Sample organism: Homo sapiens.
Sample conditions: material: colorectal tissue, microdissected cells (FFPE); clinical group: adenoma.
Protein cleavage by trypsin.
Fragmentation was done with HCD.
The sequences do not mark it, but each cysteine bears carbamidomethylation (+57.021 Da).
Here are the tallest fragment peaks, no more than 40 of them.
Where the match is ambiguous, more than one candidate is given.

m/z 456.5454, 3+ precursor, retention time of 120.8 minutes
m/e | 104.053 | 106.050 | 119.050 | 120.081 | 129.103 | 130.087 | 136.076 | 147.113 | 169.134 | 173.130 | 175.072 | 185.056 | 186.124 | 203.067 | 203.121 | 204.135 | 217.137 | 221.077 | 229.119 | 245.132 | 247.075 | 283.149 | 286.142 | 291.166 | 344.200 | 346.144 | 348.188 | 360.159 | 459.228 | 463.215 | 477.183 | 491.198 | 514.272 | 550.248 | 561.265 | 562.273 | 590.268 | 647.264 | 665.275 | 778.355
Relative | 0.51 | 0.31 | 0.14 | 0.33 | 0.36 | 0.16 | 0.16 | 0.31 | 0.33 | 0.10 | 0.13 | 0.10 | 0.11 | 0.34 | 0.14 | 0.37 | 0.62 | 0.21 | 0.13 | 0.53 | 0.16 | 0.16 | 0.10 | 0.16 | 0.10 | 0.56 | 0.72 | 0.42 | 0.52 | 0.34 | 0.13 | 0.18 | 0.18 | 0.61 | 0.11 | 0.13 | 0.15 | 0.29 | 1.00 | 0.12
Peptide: IMVDMLDSDGSGK (firm)
Elemental formula: C55H94N14O22S2; Precursor mass error: +2.6 ppm; Matched intensity: 79%; Bond coverage: 11 of 12; Source protein: Calpain-2 catalytic subunit (CAPN2, P17655)
Assigned peaks:
y1+: 147.113
y2+: 204.135
y3+: 291.166
y4+: 348.188
y5+: 463.215
y6+: 550.248
y7+: 665.275
y8+: 778.355
b2+: 245.132
b3+: 344.200
b4+: 459.228
b5+: 590.268
y1-H2O+: 129.103
y1-NH3+: 130.087
y2-H2O+: 186.124
y7-H2O+: 647.264
a2+: 217.137
a5+: 562.273
int(DS-CO): 175.072
int(DS-H2O): 185.056
int(DS): 203.067
int(LD): 229.119
int(DM): 247.075
int(MVD): 346.144
int(DML): 360.159
int(MVDM): 477.183
Imm-M: 104.053